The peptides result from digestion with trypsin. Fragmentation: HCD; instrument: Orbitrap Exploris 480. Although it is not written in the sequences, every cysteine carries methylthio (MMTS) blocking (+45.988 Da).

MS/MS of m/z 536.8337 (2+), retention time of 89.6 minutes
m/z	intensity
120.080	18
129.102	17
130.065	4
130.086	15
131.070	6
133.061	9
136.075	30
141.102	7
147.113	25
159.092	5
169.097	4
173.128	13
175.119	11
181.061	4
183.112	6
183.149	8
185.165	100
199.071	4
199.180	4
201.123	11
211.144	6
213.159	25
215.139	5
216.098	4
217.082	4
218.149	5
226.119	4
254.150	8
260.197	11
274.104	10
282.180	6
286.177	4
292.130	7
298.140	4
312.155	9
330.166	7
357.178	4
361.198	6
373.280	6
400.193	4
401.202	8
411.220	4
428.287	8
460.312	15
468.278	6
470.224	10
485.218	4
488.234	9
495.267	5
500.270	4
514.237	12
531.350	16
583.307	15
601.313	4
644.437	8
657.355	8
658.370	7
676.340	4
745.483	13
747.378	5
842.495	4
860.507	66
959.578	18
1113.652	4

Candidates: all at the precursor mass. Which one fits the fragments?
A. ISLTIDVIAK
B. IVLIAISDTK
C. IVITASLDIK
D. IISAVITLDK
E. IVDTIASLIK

Candidate E, IVDTIASLIK. Matched b and y ions by option: 4 for A, 4 for B, 5 for C, 2 for D and 10 for E.

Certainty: 99%
Labelled peaks: 147.113 [y1], 260.197 [y2], 373.280 [y3], 460.312 [y4], 531.350 [y5], 644.437 [y6], 745.483 [y7], 860.507 [y8], 959.578 [y9], 213.159 [b2], 129.102 [y1-H2O], 130.086 [y1-NH3], 842.495 [y8-H2O], 411.220 [b4-H2O], 185.165 [a2], 173.128 [int SL-CO], 183.112 [int SL-H2O], 199.071 [int DT-H2O], 201.123 [int SL], 215.139 [int TI], 217.082 [int DT], 286.177 [int TIA], 312.155 [int DTI-H2O], 330.166 [int DTI], 401.202 [int DTIA]